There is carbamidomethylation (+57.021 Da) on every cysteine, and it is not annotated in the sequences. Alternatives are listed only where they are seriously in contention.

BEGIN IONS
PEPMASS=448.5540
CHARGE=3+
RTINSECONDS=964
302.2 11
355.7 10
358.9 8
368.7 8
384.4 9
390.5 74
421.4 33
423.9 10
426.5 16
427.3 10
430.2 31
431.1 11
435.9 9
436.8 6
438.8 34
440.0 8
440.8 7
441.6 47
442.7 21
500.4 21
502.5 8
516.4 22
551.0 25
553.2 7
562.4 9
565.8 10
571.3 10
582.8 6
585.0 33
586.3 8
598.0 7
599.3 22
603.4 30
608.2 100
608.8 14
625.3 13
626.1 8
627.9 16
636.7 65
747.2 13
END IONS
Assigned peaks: 500.4 y4 or y9(2+), 551.0 y10(2+), 553.2 y5-18, 571.3 y5, 599.3 b12(2+) or y11-18(2+), 608.2 y11(2+), 636.7 y12(2+)
Best match: AGDTVSEIADTHK
Posterior probability: 0.99
Alternative assignments: none found
Mods: none
Theoretical neutral mass: 1342.6365 Da
Precursor mass error: +2.7 ppm
Intensity explained: 31%
Bonds covered: 4 of 12
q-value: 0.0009
Neutral mass: 1342.640 Da
Order not fixed by the main ion series: T4-I8, A9-K13

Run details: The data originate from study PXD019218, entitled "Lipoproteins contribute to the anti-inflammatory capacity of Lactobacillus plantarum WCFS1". Sample from Lactiplantibacillus plantarum WCFS1. Digestion enzyme: trypsin. The peptide ions were fragmented by CID; the mass spectrometer was LTQ Orbitrap. Fragments were measured at unit resolution, so match them within 0.5 m/z.